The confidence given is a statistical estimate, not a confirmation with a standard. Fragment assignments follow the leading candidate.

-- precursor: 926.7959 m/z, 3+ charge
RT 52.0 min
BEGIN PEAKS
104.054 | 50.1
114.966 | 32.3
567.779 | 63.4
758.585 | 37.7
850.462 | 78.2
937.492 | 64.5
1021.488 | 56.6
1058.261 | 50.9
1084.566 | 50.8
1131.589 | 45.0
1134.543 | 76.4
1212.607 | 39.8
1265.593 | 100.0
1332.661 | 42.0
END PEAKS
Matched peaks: 850.462 -> y8 | 937.492 -> y9 | 1084.566 -> y10 | 1212.607 -> y12 | 1134.543 -> b10 | 567.779 -> b10++ | 1265.593 -> b11 | 104.054 -> M immonium
Best candidate: MTSRETSDLLMIGMGAFSPLTGFMGK
How sure: 60%
Competing matches: none close

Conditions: The sample material stems from Acididesulfobacillus acetoxydans. The sample: strain: DSM 29876; material: cells; medium: anoxic basal medium with glycerol and yeast extract; time: mid-exponential phase; treatment: sulfate as electron acceptor (20 mM sulfate). Digestion enzyme: trypsin. The mass spectrometer used was Orbitrap Exploris 480, with HCD as the fragmentation method.